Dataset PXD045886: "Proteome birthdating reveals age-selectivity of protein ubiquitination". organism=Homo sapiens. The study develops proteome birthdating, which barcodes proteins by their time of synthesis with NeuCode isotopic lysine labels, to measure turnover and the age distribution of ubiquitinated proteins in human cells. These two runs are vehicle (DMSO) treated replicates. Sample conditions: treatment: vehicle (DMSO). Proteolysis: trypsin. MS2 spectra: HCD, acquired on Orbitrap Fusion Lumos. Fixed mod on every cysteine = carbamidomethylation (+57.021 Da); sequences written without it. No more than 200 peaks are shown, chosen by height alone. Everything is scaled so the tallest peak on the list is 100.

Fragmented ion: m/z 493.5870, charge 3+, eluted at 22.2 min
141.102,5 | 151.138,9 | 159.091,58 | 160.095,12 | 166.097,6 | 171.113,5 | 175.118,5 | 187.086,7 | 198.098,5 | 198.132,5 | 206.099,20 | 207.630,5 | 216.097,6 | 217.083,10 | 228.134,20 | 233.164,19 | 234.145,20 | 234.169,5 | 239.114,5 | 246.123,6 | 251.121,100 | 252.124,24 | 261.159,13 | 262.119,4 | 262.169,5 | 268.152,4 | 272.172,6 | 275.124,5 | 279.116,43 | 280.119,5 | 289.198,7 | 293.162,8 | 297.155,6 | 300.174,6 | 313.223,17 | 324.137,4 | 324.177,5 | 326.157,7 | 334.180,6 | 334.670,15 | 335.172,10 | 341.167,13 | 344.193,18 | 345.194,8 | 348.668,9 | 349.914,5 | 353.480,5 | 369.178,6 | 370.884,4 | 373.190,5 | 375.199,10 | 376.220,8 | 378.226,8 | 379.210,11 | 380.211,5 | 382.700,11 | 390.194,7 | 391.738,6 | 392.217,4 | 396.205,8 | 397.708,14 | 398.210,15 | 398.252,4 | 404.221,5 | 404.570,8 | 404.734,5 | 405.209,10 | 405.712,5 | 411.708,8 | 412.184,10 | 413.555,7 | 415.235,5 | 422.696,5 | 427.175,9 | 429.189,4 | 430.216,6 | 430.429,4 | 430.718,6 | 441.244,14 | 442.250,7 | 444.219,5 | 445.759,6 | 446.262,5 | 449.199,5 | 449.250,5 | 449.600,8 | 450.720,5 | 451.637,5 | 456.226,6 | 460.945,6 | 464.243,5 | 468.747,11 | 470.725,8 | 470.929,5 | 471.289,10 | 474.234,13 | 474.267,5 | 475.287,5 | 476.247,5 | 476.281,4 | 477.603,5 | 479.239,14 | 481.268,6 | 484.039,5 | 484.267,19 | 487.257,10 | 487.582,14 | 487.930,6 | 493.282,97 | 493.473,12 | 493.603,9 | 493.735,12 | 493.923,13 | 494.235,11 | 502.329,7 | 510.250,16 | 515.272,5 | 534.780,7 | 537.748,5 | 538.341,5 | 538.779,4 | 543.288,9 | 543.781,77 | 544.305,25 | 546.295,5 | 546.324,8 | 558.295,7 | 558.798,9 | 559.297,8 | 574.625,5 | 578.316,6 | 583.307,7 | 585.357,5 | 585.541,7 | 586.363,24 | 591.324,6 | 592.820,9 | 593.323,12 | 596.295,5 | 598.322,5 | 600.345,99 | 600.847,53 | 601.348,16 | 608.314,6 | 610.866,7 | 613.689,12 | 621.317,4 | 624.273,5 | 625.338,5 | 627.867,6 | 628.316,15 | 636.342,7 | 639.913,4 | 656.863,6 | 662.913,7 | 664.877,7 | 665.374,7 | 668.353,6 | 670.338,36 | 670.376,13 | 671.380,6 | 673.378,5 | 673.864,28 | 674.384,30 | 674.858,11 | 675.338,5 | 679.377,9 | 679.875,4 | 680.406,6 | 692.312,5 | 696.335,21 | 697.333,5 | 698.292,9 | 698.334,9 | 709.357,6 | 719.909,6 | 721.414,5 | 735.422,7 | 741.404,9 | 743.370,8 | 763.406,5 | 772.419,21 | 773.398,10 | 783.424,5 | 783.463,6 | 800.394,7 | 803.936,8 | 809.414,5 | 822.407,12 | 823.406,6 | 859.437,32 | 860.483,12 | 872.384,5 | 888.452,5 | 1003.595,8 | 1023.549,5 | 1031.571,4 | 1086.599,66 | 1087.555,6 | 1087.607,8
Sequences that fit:
  LHQMWLSWNQK[Label:13C(6)15N(2)] (very low, 25%)
Neutral mass: 1477.739 Da
Identified fragments:
  159.091 imm W
  160.095 imm W 13C
  348.668 b5²⁺
  379.210 b3
  380.211 b3 13C
  392.217 y6²⁺
  396.205 b6-H2O²⁺
  405.209 b6²⁺
  405.712 b6²⁺ 13C
  476.247 y7-H2O²⁺
  487.582 prec-H2O³⁺
  510.250 b4
  583.307 y4
  670.338 y5
  696.335 b5
  697.333 b5 13C
  783.424 y6
  809.414 b6